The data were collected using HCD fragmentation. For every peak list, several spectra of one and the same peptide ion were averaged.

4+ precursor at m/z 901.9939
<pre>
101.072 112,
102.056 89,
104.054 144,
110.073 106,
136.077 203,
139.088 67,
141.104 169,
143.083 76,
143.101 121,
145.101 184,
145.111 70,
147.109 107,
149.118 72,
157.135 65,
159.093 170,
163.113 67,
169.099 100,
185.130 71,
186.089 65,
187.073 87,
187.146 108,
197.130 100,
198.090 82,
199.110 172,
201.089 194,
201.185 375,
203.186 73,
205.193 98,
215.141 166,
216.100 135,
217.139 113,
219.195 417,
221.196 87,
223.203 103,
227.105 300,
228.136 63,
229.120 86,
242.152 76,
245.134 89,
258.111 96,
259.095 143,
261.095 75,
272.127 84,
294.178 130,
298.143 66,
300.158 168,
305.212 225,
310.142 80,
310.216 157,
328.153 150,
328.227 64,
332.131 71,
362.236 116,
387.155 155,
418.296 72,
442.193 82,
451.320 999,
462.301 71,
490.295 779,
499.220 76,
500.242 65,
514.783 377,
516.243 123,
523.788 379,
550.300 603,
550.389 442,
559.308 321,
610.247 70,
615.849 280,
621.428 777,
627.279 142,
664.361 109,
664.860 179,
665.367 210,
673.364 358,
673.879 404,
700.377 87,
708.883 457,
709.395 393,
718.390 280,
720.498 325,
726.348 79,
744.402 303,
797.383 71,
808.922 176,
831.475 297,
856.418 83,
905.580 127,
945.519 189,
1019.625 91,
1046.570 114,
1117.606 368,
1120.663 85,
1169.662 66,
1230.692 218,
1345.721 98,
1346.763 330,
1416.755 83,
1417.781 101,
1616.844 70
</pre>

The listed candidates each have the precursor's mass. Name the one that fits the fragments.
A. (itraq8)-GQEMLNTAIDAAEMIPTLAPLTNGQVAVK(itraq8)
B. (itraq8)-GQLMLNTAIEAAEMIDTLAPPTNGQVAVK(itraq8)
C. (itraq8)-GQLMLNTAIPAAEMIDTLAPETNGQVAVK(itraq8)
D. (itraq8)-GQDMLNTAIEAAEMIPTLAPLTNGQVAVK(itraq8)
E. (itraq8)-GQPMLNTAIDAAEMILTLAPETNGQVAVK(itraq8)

Answer: E

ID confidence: 0.99
Peak identities: immonium Q at 101.072, immonium E at 102.056, immonium M at 104.054, int. AP-CO at 141.104, int. AA at 143.083, int. AI-CO at 157.135, int. AP at 169.099, int. AI at 185.130, int. GQ at 186.089, int. DA at 187.073, int. LT-CO at 187.146, int. LT-H2O at 197.130, int. NT-H2O at 198.090, int. PE-CO at 199.110, int. AE at 201.089, int. LT at 215.141, int. NT at 216.100, int. ML-CO at 217.139, int. PE at 227.105, int. LN at 228.136, int. ID at 229.120, int. ML at 245.134, int. DAA at 258.111, int. EM at 261.095, int. AAE at 272.127, int. APE at 298.143, int. AID at 300.158, cleaved tag at 305.212, int. PET-H2O at 310.142, int. ILT-H2O at 310.216, int. PET at 328.153, int. ILT at 328.227, int. AEM at 332.131, b(1)+ at 362.236, int. DAAE at 387.155, int. PETN at 442.193, y(1)+ at 451.320, a(2)+ at 462.301, b(2)+ at 490.295, int. PETNG at 499.220, y(2)+ at 550.389, y(3)+ at 621.428, int. PETNGQ at 627.279, y(10)-NH3++ at 665.367, y(10)++ at 673.879, b(4)-H2O+ at 700.377, b(4)+ at 718.390, y(4)+ at 720.498, b(5)+ at 831.475, y(6)+ at 905.580, b(6)+ at 945.519, y(7)+ at 1019.625, b(7)+ at 1046.570, b(8)+ at 1117.606, y(8)+ at 1120.663, b(9)+ at 1230.692, b(10)+ at 1345.721, y(10)+ at 1346.763, b(11)+ at 1416.755, b(11)+ isotope at 1417.781, b(13)+ at 1616.844